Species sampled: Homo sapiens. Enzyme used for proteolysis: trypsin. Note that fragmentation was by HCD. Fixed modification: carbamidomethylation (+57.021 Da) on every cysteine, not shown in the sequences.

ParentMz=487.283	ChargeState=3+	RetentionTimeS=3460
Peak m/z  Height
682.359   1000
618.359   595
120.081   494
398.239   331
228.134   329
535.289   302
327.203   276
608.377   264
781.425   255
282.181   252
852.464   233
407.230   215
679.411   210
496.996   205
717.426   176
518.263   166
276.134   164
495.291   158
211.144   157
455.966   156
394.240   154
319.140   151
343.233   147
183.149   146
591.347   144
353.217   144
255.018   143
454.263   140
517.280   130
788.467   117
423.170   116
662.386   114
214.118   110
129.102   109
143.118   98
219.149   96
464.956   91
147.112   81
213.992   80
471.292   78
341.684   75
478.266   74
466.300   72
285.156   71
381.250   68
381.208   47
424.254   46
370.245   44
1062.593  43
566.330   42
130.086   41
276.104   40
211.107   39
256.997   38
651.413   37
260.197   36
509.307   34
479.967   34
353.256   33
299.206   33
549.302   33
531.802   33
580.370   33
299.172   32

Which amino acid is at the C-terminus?
K = lysine.

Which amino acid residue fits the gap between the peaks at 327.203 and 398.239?
The gap amounts to 71.036; the matching residue is alanine (A) at residue mass 71.037.

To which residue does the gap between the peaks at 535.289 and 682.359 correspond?
The two peaks differ by 147.070; this matches phenylalanine (F), residue mass 147.068.

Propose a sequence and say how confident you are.
LNVAPLAVFQM(+15.99)LK
Chance of being right: 0.99

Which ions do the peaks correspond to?
mz,ion
147.112,y1
260.197,y2
407.230,y3
535.289,y4
682.359,y5
341.684,y5++
781.425,y6
852.464,y7
1062.593,y9
531.802,y9++
228.134,b2
327.203,b3
398.239,b4
495.291,b5
608.377,b6
679.411,b7
129.102,y1-H2O
130.086,y1-NH3
343.233,y3-CH4SO
471.292,y4-CH4SO
517.280,y4-H2O
518.263,y4-NH3
618.359,y5-CH4SO
717.426,y6-CH4SO
788.467,y7-CH4SO
211.107,b2-NH3
381.208,b4-NH3
478.266,b5-NH3
591.347,b6-NH3
662.386,b7-NH3
299.206,a3
370.245,a4
651.413,a7
183.149,int(PL-CO)
211.144,int(PL)
214.118,int(NV)
276.134,int(FQ)
282.181,int(APL)
285.156,int(NVA)
353.217,int(APLA)
381.250,int(VAPL)
423.170,int(FQM(+15.99))
120.081,immonium F